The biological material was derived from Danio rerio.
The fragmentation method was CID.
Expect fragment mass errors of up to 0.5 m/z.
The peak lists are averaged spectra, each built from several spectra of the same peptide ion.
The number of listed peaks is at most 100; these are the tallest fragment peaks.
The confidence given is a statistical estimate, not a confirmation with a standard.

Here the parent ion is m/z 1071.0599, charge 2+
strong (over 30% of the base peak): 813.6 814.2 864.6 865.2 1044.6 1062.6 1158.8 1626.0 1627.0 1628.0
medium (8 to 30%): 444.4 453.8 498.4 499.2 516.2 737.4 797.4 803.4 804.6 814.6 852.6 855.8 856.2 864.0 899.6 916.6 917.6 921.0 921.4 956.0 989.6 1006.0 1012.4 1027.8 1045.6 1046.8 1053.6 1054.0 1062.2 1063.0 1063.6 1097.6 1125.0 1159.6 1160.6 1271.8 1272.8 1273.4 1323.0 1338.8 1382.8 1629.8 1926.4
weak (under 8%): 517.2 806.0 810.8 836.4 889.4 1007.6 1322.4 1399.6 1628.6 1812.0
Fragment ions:
| m/z | ion |
|---|---|
| 444.4 | y4 |
| 498.4 | b4-H2O |
| 516.2 | b4 |
| 517.2 | b4 isotope |
| 803.4 | y7 |
| 813.6 | y14²⁺ |
| 852.6 | b7-H2O |
| 864.0 | y15²⁺ |
| 899.6 | y8-NH3 |
| 916.6 | y8 |
| 917.6 | y8 isotope |
| 1044.6 | y9 |
| 1045.6 | y9 isotope |
| 1062.2 | precursor-H2O²⁺ |
| 1097.6 | b9 |
| 1158.8 | y10 |
| 1271.8 | y11 |
| 1338.8 | b11 |
| 1382.8 | y12-NH3 |
| 1399.6 | y12 |
| 1626.0 | y14 |
| 1627.0 | y14 isotope |
Likeliest peptide: WDLTPEQINQLTEELIAK
Posterior probability: 99%
Chemical formula: C96H153N23O32
Theoretical neutral mass: 2140.1052 Da
Intensity explained: 46%
Backbone bonds with an ion: 9 of 17
Order taken from the database: W1-L3, P5-E6, T12-E14, L15-K18